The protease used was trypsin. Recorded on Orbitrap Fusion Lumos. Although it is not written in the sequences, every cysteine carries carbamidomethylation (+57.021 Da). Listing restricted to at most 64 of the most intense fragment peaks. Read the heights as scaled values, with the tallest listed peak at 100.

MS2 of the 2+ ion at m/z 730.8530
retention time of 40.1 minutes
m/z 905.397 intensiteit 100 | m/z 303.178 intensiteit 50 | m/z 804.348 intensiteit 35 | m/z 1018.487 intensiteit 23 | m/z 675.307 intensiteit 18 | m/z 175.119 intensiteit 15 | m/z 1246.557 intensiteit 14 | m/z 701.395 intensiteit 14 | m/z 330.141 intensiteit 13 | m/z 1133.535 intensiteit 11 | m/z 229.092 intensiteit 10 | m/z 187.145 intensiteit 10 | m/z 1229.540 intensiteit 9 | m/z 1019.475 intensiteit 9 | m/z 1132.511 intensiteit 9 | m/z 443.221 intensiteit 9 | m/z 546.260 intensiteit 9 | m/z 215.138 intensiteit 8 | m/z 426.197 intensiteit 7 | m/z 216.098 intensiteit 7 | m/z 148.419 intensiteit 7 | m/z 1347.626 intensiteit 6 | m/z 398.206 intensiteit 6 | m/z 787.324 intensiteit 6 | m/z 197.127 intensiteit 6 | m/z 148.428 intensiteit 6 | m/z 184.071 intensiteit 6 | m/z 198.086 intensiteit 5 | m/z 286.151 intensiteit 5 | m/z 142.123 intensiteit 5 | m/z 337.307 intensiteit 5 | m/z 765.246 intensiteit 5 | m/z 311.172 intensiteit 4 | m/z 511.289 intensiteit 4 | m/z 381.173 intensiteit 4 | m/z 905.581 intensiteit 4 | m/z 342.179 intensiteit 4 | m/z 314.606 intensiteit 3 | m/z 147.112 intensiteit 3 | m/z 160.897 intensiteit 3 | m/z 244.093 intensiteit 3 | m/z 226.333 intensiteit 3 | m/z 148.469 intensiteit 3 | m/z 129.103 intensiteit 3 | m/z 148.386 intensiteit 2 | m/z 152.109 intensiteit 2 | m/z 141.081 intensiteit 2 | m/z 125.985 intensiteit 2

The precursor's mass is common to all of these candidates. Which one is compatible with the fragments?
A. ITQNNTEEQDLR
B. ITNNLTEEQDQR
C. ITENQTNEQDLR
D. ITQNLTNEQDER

ITNNLTEEQDQR, candidate B. Matched b and y ion counts: 4 for A, 12 for B, 4 for C and 4 for D.

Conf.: confident
Labelled peaks: 905.397 y7 | 303.178 y2 | 804.348 y6 | 1018.487 y8 | 675.307 y5 | 175.119 y1 | 1246.557 y10 | 330.141 int TNN | 229.092 int NN | 187.145 a2 | 1229.540 y10-NH3 | 1132.511 y9 | 443.221 b4 | 546.260 y4 | 215.138 b2 | 426.197 b4-NH3 | 216.098 int TN | 1347.626 y11 | 787.324 y6-NH3 | 197.127 b2-H2O | 198.086 int TN-H2O | 286.151 y2-NH3 | 311.172 b3-H2O | 342.179 int NNL | 244.093 int QD